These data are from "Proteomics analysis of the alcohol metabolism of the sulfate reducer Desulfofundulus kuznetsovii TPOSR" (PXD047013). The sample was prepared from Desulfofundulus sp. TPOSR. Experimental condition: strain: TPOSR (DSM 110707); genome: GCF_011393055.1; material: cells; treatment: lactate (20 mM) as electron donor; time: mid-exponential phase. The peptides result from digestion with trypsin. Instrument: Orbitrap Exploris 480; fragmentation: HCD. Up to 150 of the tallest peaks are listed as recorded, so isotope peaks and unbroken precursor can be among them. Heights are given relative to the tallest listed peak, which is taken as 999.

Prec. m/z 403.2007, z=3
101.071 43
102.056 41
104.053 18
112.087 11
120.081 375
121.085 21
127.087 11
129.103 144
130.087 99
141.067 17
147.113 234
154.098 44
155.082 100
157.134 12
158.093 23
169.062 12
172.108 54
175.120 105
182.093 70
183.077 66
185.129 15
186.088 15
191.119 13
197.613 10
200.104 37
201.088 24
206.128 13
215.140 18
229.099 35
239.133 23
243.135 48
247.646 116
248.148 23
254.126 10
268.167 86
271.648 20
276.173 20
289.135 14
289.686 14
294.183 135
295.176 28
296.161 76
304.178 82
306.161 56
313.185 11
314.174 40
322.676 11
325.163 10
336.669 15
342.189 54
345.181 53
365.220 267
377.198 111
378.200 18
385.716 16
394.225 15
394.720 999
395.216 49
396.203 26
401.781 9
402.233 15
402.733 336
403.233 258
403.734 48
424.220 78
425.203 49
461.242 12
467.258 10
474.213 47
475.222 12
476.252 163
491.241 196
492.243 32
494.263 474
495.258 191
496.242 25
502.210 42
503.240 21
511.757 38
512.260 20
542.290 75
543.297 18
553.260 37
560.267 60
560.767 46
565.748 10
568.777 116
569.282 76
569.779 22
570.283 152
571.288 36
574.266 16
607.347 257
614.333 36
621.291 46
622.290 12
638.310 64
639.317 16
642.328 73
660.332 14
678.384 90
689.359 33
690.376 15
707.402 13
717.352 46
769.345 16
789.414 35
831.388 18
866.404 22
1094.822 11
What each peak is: Imm-M 104.053; Imm-R-NH3 112.087; Imm-F 120.081; Imm-F+i 121.085; a2 158.093; b2-NH3 169.062; y1 175.120; b2 186.088; y2-NH3 289.135; y2 306.161; b3-NH3 325.163; b3 342.189; y3 377.198; y3+i 378.200; y4-NH3 474.213; y4 491.241; y4+i 492.243; y8-NH3²⁺ 503.240; y8²⁺ 511.757; y8²⁺+i 512.260; a5 542.290; a5+i 543.297; b5-NH3 553.260; y9-NH3²⁺ 560.267; y9-NH3²⁺+i 560.767; y9²⁺ 568.777; y9²⁺+i 569.282; y9²⁺+2i 569.779; b5 570.283; b5+i 571.288; y5 638.310; y5+i 639.317; a6 689.359; b6 717.352; y6 769.345; b7 831.388; y7 866.404
Possible identities:
- ANRPMFNAMR: secure
Molecular formula: C50H82N18O13S2
Bond coverage: 9 of 9
Specificity: one end was not made by the enzyme